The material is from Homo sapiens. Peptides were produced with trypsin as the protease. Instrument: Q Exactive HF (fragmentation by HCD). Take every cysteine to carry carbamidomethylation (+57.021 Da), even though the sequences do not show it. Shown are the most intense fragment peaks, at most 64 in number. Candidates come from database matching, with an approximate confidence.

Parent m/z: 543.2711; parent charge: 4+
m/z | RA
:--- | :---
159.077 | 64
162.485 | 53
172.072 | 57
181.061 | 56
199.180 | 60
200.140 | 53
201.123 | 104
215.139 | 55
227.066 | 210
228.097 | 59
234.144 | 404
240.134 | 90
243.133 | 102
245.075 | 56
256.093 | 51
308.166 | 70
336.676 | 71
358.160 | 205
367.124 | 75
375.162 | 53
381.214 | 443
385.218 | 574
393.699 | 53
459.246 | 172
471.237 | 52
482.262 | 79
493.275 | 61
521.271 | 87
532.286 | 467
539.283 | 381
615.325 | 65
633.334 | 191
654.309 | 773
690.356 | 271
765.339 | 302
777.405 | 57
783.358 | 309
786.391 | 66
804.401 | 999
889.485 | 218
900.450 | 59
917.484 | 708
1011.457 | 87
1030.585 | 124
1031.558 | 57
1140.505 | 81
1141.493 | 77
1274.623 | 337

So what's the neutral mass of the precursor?
M = (m/z − 1.00728) × 4 = 2169.055 Da.

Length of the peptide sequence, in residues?
Peptide length = 19 residues.

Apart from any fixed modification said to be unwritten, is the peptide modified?
Nope.

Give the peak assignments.
159.077	int(TG)
172.072	int(GN)
215.139	int(IE-28)
227.066	int(ED-18)
234.144	y2
243.133	int(IE)
245.075	int(ED)
308.166	b5-18^2
336.676	b6-18^2
358.160	int(IED)
381.214	y3
385.218	b3
393.699	b7-18^2
459.246	b8^2
482.262	y4
521.271	y5-18
532.286	b4
539.283	y5
615.325	b5-18
633.334	b5
654.309	y6
690.356	b6
765.339	y7-18
783.358	y7
786.391	b7-18
804.401	b7
889.485	a8
900.450	b8-17
917.484	b8
1011.457	y9
1140.505	y10
1274.623	b11

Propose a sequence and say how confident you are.
RLDFTGNLIEDIEDGTFSK
Conf.: 99%

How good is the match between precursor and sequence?
m/z calculated: 543.2720. Resulting error: -1.7 ppm.

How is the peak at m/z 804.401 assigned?
Ion: b7. m/z: 804.401. Corresponds to the first 7 residues (RLDFTGN), charge 1+.

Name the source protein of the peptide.
Mimecan (OGN, P20774), residues 147 to 165.